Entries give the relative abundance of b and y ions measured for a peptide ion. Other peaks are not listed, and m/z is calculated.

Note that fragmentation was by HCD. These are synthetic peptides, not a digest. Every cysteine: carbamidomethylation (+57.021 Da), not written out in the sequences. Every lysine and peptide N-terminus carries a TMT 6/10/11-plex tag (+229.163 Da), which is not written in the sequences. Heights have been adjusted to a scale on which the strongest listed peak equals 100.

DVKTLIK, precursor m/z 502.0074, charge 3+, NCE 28
345.197  55 b1
376.276  49 y1
401.265  33 b3²⁺
444.266  10 b2
451.789  41 b4²⁺
489.360  61 y2
508.331  100 b5²⁺
530.878  43 y5²⁺
564.873  49 b6²⁺
580.413  94 y6²⁺
602.444  14 y3
703.492  20 y4

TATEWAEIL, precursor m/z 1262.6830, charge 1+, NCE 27
331.218  7 b1
402.255  11 b2
503.303  13 b3
632.345  50 b4
818.425  45 b5
889.462  48 b6
1018.504  100 b7
1131.588  96 b8

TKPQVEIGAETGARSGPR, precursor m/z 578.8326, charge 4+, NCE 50
165.100  2 y3²⁺
175.119  71 y1
234.133  1 y7³⁺
272.172  11 y2
286.667  2 y5²⁺
322.185  3 y6²⁺
329.193  22 y3
331.218  30 b1
344.742  51 b2²⁺
350.696  3 y7²⁺
393.268  6 b3²⁺
401.220  26 y8²⁺
416.225  39 y4
457.297  100 b4²⁺
506.831  37 b5²⁺
529.771  9 y11²⁺
571.353  79 b6²⁺
586.313  12 y12²⁺
627.895  6 b7²⁺
650.834  6 y13²⁺
656.405  18 b8²⁺
688.476  8 b2
700.368  8 y14²⁺
764.397  2 y15²⁺
801.433  7 y8
812.924  8 y16²⁺
930.475  3 y9
1001.512  6 y10
1058.534  10 y11
1171.618  5 y12
1300.660  3 y13

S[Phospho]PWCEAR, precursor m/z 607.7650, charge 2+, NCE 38
175.119  61 y1
246.156  100 y2
375.199  7 y3
397.169  57 b1
409.684  2 y6²⁺
535.229  14 y4
680.301  6 b3
721.309  12 y5
818.361  69 y6
840.331  1 b4
969.374  4 b5

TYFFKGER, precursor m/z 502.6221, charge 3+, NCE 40
175.119  100 y1
304.162  3 y2
331.218  33 b1
359.724  3 y4²⁺
361.183  13 y3
433.258  6 y5²⁺
494.281  44 b2
506.793  9 y6²⁺
573.342  17 b5²⁺
588.324  18 y7²⁺
601.852  13 b6²⁺
641.350  33 b3
666.374  21 b7²⁺
718.441  3 y4
788.418  10 b4
865.509  4 y5
1012.578  5 y6

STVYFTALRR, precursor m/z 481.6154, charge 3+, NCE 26
175.119  73 y1
308.698  18 y5²⁺
382.232  18 y6²⁺
418.250  18 b2
444.304  18 y3
515.341  18 y4
517.318  82 b3
616.389  27 y5
634.864  100 b9²⁺
680.382  91 b4
763.457  9 y6
827.450  27 b5

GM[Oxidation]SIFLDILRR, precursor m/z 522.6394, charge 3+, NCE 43
166.114  1 y2²⁺
175.119  67 y1
222.656  4 y3²⁺
279.198  100 y4²⁺
287.192  9 b1
331.220  5 y2
336.711  7 y5²⁺
393.253  8 y6²⁺
434.227  7 b2
444.304  8 y3
466.787  10 y7²⁺
521.259  18 b3
523.329  27 y8²⁺
557.388  12 y4
566.846  12 y9²⁺
634.343  8 b4
672.415  13 y5
781.412  3 b5
785.499  5 y6
932.568  2 y7

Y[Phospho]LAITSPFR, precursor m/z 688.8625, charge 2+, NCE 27
175.119  91 y1
322.187  5 y2
419.240  82 y3
473.200  34 b1
506.272  87 y4
586.284  17 b2
607.320  92 y5
657.321  49 b3
720.404  27 y6
770.405  100 b4
791.441  25 y7
871.453  39 b5
904.525  18 y8
958.485  27 b6
1202.606  26 b8

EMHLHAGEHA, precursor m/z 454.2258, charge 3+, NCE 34
227.114  50 y2
311.141  54 y6²⁺
314.160  51 b3²⁺
356.156  4 y3
359.213  40 b1
367.683  9 y7²⁺
370.702  7 b4²⁺
413.178  29 y4
436.212  2 y8²⁺
439.231  41 b5²⁺
474.750  22 b6²⁺
484.215  47 y5
490.253  92 b2
501.732  2 y9²⁺
503.261  35 b7²⁺
567.782  49 b8²⁺
621.274  28 y6
627.312  100 b3
636.311  1 b9²⁺
734.358  4 y7
740.396  44 b4
877.455  1 b5